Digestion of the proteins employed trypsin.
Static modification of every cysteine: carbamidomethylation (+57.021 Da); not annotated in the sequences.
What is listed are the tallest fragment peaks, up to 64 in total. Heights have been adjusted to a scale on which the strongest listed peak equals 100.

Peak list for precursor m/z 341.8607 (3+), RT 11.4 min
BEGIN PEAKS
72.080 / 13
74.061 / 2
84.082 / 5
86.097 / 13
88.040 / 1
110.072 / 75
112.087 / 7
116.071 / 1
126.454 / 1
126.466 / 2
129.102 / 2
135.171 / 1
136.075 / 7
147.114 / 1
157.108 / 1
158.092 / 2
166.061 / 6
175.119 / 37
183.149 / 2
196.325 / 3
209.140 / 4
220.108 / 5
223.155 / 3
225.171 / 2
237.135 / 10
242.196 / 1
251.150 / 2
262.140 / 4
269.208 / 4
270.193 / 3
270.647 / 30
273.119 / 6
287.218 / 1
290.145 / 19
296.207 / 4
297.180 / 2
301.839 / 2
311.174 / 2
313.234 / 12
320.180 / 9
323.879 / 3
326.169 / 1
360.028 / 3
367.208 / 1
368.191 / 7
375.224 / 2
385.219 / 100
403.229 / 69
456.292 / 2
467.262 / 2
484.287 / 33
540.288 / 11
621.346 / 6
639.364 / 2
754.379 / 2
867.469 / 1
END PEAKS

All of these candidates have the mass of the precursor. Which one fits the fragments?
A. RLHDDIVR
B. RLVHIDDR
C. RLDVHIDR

The answer is C. Tally of matched b and y ions: 4 for A, 5 for B and 14 for C.

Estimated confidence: 99%
Ions assigned: 72.080 -> Imm-V | 86.097 -> Imm-L/I | 88.040 -> Imm-D | 110.072 -> Imm-H | 112.087 -> Imm-R-NH3 | 157.108 -> y1-H2O | 158.092 -> y1-NH3 | 175.119 -> y1 | 209.140 -> internal VH-CO | 223.155 -> internal HI-CO | 237.135 -> internal VH | 242.196 -> a2 | 251.150 -> internal HI | 270.193 -> b2 | 270.647 -> y4++ | 273.119 -> y2-NH3 | 290.145 -> y2 | 311.174 -> b5++ | 320.180 -> y5++ | 367.208 -> b3-H2O | 368.191 -> b3-NH3 | 385.219 -> b3 | 403.229 -> y3 | 456.292 -> a4 | 467.262 -> b4-NH3 | 484.287 -> b4 | 540.288 -> y4 | 621.346 -> b5 | 639.364 -> y5 | 754.379 -> y6 | 867.469 -> y7